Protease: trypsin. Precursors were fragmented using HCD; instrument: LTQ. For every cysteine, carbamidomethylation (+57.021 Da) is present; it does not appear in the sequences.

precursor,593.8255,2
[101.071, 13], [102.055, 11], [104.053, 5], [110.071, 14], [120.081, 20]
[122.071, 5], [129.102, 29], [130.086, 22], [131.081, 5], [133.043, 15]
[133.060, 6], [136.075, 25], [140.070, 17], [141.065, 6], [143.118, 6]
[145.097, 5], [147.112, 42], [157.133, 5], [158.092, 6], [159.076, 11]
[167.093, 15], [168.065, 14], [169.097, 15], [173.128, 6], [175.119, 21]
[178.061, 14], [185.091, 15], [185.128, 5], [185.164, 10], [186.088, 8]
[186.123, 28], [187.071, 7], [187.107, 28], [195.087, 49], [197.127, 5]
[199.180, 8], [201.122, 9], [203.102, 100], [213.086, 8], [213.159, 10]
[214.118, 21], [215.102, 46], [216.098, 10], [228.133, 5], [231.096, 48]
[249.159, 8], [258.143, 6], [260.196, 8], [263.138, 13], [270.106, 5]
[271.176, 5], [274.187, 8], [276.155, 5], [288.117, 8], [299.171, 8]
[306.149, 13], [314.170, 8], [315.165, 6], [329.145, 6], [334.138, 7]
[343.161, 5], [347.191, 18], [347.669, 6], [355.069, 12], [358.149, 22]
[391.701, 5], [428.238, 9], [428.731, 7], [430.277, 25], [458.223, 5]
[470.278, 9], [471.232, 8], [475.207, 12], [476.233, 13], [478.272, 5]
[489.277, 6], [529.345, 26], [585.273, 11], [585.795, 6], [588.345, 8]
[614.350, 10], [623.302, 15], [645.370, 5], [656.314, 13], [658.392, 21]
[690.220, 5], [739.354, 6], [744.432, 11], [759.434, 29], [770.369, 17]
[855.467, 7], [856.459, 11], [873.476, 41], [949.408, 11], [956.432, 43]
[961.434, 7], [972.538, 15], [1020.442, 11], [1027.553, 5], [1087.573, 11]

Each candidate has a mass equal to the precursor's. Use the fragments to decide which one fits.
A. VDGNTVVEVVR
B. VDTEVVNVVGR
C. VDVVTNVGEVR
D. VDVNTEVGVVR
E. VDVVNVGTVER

D (VDVNTEVGVVR).

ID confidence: 0.99
Marked peaks: 215.102 (b2+) | 873.476 (y8+) | 759.434 (y7+) | 187.107 (a2+) | 529.345 (y5+) | 430.277 (y4+) | 175.119 (y1+) | 658.392 (y6+) | 972.538 (y9+) | 102.055 (imm(E)) | 1087.573 (y10+) | 428.238 (y8-H2O++) | 314.170 (b3+) | 274.187 (y2+) | 428.731 (y8-NH3++) | 855.467 (y8-H2O+) | 158.092 (y1-NH3+) | 329.145 (internal DVN) | 315.165 (internal VNT) | 739.354 (b7-H2O+)
Apparently also in the isolation window: TEGEFFEAEK/2 at m/z 593.77, with 147.112 (y1+) | 231.096 (b2+) | 276.155 (y2+) | 288.117 (b3+) | 347.191 (y3+) | 476.233 (y4+) | 623.302 (y5+) | 770.369 (y6+) | 956.432 (y8+)